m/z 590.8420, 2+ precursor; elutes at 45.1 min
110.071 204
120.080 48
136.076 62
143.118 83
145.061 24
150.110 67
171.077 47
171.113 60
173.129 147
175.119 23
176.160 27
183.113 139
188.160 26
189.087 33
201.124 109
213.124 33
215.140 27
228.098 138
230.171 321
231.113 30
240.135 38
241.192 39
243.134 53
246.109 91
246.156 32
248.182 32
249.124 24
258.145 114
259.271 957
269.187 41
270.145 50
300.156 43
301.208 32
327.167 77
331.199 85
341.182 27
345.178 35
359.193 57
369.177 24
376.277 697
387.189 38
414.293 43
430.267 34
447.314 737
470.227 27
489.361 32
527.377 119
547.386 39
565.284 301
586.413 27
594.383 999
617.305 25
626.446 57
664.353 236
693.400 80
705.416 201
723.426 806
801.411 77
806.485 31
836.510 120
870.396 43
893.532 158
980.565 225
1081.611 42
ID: VTSGLEFAK(tmt)
Estimated probability: 99%
Elemental formula: C51[13C]4H90N11[15N]O16
Matched intensity: 66%
Bonds covered: 8 of 8
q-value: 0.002
Source protein: Peptidyl-prolyl cis-trans isomerase B (ppiB, P35137)
Position in protein: 120-128
Protein's organism: Bacillus subtilis
Precursor neutral mass: 1179.669 Da
What each peak is:
120.080: imm(F)
143.118: int GL-CO
145.061: int SG
171.077: int TS-H2O
171.113: int GL
173.129: a(2)
183.113: b(2)-H2O
189.087: int TS
201.124: b(2)
215.140: int LE-CO
228.098: int TSG-H2O
230.171: whole tag
240.135: int SGL-H2O
243.134: int LE
246.109: int TSG
258.145: int SGL
270.145: b(3)-H2O
300.156: int GLE
327.167: b(4)-H2O
345.178: b(4)
359.193: int TSGL
376.277: y(1)
387.189: int SGLE
447.314: y(2)
594.383: y(3)
705.416: y(4)-H2O
723.426: y(4)
836.510: y(5)
893.532: y(6)
980.565: y(7)
1081.611: y(8)

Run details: The sample comes from Bacillus subtilis PY79. The sample: strain: PY79; material: mature spores; extract: high pH reversed-phase peptide fraction; fraction: 3. The digestion used trypsin. The experiment used Orbitrap Fusion as its mass spectrometer.